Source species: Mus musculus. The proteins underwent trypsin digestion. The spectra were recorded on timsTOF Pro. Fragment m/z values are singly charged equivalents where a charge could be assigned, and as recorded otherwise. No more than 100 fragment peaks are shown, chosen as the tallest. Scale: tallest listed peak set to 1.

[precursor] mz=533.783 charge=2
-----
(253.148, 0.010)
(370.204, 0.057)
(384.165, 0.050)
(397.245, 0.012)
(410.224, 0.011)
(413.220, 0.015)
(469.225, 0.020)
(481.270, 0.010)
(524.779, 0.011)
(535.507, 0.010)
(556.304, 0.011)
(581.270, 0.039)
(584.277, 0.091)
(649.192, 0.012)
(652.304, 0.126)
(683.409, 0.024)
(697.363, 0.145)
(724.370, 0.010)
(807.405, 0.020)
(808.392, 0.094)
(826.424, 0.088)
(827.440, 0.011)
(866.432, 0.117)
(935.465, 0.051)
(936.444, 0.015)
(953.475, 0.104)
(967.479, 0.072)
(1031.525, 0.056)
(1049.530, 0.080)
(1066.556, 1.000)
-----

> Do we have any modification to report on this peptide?
Yes, it carries lactylation on K5.

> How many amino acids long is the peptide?
Length: 8 residues.

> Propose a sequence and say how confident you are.
#1 IQQLK[Lactyl]NNH (prob. 0.90)

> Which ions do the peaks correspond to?
384.165  y3
584.277  y4
697.363  y5
413.220  y6^2
953.475  y7
370.204  b3
683.409  b5
808.392  y6-NH3
936.444  y7-NH3
524.779  parent-H2O^2

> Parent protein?
ATPase inhibitor, mitochondrial (Atp5if1, O35143), residues 99 to 106.